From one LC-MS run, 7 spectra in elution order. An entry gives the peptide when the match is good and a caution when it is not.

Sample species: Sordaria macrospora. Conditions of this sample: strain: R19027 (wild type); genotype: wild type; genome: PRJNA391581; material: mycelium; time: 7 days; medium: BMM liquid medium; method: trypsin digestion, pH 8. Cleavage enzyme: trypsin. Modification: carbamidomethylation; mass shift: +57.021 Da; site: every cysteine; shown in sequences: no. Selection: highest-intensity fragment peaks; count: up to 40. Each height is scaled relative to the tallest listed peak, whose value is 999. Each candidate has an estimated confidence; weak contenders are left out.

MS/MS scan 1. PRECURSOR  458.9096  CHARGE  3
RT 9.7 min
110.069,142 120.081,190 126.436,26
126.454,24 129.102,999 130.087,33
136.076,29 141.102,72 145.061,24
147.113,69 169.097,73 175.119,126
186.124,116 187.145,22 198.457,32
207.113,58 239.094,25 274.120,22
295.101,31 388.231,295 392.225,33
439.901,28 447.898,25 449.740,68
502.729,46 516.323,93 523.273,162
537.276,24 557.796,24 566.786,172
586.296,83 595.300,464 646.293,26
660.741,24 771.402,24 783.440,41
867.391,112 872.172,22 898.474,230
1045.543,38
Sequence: GKGSFDN(-17.03)GLKGGVR
Reliability: 0.70
Lower-ranked matches: none of these (0.30)
Fragment ions: y1 (175.12) | y4 (388.23) | y5 (516.32) | y8 (783.44) | y8++ (392.23) | y9 (898.47) | y9++ (449.74) | y10 (1045.54) | y10++ (523.27) | y11++ (566.79) | y12++ (595.30) | y13+++ (439.90) | b2 (186.12) | y11-H2O++ (557.80) | y12-H2O++ (586.30) | b2-NH3 (169.10) | internal GS (145.06) | immonium F (120.08)

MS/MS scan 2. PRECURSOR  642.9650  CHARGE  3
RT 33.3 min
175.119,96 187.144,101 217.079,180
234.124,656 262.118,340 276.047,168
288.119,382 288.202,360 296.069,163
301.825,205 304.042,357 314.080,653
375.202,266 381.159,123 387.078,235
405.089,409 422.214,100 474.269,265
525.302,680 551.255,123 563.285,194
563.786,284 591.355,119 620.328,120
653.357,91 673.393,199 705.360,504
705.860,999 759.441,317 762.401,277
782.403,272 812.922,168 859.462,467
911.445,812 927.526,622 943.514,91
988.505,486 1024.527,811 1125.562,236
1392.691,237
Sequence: unassigned

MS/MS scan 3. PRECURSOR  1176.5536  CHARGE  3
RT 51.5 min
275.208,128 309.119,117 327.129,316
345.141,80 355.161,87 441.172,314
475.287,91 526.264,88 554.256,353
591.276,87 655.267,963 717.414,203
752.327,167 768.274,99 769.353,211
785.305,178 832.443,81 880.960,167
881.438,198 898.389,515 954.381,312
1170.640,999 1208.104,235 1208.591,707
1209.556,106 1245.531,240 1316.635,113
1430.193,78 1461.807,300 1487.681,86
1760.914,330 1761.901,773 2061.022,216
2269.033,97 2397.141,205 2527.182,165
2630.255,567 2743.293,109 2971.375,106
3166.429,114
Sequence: (+43.01)-STNPNNNISQPGAEGQDPSDYKPQLDEIAEKK
Reliability: 0.30
Lower-ranked matches: none of these (0.70)
Fragment ions: y2 (275.21) | y4 (475.29) | y6 (717.41) | y7 (832.44) | y10 (1170.64) | y12 (1461.81) | y15 (1760.91) | y15++ (880.96) | y18 (2061.02) | y22++ (1208.10) | y24 (2630.26) | y25 (2743.29) | y27 (2971.38) | b7 (785.31) | b8 (898.39) | y22-H2O (2397.14) | internal PGAE (355.16) | internal PSDYK (591.28)

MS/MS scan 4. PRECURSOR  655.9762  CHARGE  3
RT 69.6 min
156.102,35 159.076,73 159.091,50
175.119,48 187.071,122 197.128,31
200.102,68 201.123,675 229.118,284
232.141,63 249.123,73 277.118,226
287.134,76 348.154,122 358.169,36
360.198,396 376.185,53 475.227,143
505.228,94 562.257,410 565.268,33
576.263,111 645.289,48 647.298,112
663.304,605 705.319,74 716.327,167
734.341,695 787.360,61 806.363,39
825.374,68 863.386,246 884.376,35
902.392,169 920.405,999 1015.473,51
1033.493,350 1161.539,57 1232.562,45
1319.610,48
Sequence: DIFEAASAQLGEATSDQGR
Reliability: 0.99
Modifications: none | Monoisotopic mass: 1964.9076 Da | Backbone bonds with an ion: 17 of 18
Fragment ions: y1 (175.12) | y2 (232.14) | y3 (360.20) | y4 (475.23) | y5 (562.26) | y6 (663.30) | y8 (863.39) | y9 (920.41) | y10 (1033.49) | y11 (1161.54) | y13 (1319.61) | b2 (229.12) | b3 (376.19) | b4 (505.23) | b5 (576.26) | b6 (647.30) | b7 (734.34) | b12 (1232.56) | y6-H2O (645.29) | y9-H2O (902.39) | y10-H2O (1015.47) | b3-H2O (358.17) | b7-H2O (716.33) | b8-H2O (787.36) | a2 (201.12) | internal AS (159.08) | internal GE (187.07) | internal AQ (200.10) | internal FE-CO (249.12) | internal FE (277.12) | internal SAQ (287.13) | internal FEA (348.15)

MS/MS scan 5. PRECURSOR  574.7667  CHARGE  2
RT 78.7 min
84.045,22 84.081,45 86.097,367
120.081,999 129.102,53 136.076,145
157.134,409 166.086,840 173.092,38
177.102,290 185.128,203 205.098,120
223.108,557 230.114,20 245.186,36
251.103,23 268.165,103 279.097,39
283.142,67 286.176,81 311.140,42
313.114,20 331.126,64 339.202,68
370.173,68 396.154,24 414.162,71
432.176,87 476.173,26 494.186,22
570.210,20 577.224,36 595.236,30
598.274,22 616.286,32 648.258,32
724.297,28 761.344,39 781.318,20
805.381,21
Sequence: AITAGSDYFGF
Reliability: 0.99
Modifications: none | Monoisotopic mass: 1147.5186 Da | Backbone bonds with an ion: 5 of 10
Fragment ions: y1 (166.09) | y2 (223.11) | y3 (370.17) | b2 (185.13) | b3 (286.18) | y2-H2O (205.10) | b3-H2O (268.17) | b4-H2O (339.20) | b8-H2O (761.34) | a2 (157.13) | internal TA (173.09) | internal TAG (230.11) | internal DY-CO (251.10) | internal DY (279.10) | internal YF-CO (283.14) | internal YF (311.14) | internal AGSD (331.13) | immonium L/I (86.10) | immonium F (120.08) | immonium Y (136.08)

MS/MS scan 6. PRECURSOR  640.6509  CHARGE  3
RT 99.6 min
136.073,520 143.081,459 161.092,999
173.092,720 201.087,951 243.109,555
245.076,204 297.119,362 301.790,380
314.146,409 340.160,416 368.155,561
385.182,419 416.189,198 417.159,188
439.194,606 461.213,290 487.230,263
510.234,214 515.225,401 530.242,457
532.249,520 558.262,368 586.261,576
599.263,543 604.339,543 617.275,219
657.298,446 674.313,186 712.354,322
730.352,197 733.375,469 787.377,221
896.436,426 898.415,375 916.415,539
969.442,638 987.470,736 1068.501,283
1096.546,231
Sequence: AETDLSLADAVAFAGNAAAAA
Reliability: 0.90
Modifications: none | Monoisotopic mass: 1918.9272 Da | Backbone bonds with an ion: 8 of 20
Fragment ions: y2 (161.09) | b2 (201.09) | b4 (417.16) | b5 (530.24) | b6 (617.28) | b7 (730.35) | b9 (916.42) | b10 (987.47) | y2-H2O (143.08) | b6-H2O (599.26) | b7-H2O (712.35) | b9-H2O (898.42) | b10-H2O (969.44) | b11-H2O (1068.50) | a2 (173.09) | internal AGN (243.11) | internal AGNA (314.15)

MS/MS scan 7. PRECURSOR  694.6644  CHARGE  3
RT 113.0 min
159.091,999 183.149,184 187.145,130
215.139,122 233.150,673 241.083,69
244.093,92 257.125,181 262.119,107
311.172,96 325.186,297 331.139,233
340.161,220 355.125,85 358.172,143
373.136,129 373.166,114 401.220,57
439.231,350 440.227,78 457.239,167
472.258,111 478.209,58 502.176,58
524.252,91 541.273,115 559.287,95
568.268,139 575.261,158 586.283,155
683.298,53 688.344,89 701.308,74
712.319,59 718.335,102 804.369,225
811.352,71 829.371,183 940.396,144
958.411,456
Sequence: AGQTVEDQEPINFSFWTL
Reliability: 0.90
Modifications: none | Monoisotopic mass: 2080.9742 Da | Backbone bonds with an ion: 8 of 17
Fragment ions: y2 (233.15) | b3 (257.13) | b4 (358.17) | b5 (457.24) | b6 (586.28) | b7 (701.31) | b8 (829.37) | b9 (958.41) | y2-H2O (215.14) | y3-H2O (401.22) | b4-H2O (340.16) | b5-H2O (439.23) | b6-H2O (568.27) | b7-H2O (683.30) | b8-H2O (811.35) | b9-H2O (940.40) | internal DQ (244.09) | internal NF (262.12) | internal PIN (325.19) | internal EDQ-H2O (355.13) | internal EDQ (373.14) | internal PINF (472.26) | internal EDQE (502.18) | internal PINFS (559.29) | immonium W (159.09)